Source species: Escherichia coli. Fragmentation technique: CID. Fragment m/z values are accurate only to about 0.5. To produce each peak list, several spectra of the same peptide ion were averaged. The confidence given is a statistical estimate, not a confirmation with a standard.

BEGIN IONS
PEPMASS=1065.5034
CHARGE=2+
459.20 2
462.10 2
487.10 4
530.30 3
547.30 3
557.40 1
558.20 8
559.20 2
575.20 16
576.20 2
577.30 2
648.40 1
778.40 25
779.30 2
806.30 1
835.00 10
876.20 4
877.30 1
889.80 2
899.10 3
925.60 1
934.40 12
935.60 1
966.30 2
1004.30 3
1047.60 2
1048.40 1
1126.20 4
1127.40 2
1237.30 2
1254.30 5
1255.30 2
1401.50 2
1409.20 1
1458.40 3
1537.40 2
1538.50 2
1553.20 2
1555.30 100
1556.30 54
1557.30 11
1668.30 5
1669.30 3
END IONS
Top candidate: YVAQIPGFQC(cam)C(cam)GTASTLEK [99%]
Modified residues: carbamidomethylation on C10 and carbamidomethylation on C11
Molecular formula: C92H144N24O30S2
Share of listed intensity explained: 83%
Cleavages seen: 8 of 18
Protein's organism: Escherichia coli
Order not shown by the fragments: Y1-V2, G7-F8, G12-K19
Labelled peaks:
mz,ion
462.10,b4
547.30,a5
558.20,b5-NH3
575.20,b5
576.20,b5+i
778.40,y14^2
806.30,y8
835.00,y15^2
876.20,b8
877.30,b8+i
899.10,y16^2
934.40,y17^2
1004.30,b9
1126.20,y10
1254.30,y11
1255.30,y11+i
1458.40,y13
1537.40,y14-H2O
1555.30,y14
1556.30,y14+i